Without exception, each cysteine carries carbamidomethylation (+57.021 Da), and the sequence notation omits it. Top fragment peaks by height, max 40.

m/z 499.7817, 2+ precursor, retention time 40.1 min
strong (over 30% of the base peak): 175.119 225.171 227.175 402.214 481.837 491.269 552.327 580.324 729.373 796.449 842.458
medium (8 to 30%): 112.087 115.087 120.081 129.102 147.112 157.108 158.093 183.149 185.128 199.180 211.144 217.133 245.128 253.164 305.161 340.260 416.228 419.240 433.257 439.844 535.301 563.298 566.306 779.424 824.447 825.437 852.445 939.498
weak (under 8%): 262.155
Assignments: imm(R-NH3) 112.087 | imm(F) 120.081 | y1-H2O 157.108 | y1-NH3 158.093 | y1 175.119 | internal FP-CO 217.133 | internal FP 245.128 | b2-NH3 253.164 | y2-NH3 305.161 | y3-NH3 402.214 | b3-NH3 416.228 | y3 419.240 | b3 433.257 | parent-NH3^2+ 491.269 | a4 552.327 | b4-NH3 563.298 | y4 566.306 | b4 580.324 | y5 729.373 | a6 796.449 | b6 824.447 | y6-NH3 825.437 | y6 842.458
Possible sequences: {"RLYFPFR": "99%"}
Calculated monoisotopic mass: 997.5498 Da; Precursor mass error: -0.9 ppm; Intensity explained: 72%; Observed mass: 997.549 Da; Order taken from the database: P5-F6

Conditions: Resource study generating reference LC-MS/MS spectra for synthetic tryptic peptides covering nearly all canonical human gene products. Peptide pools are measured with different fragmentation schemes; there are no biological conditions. The peptide ions were fragmented by HCD. The sample consists of synthetic peptides.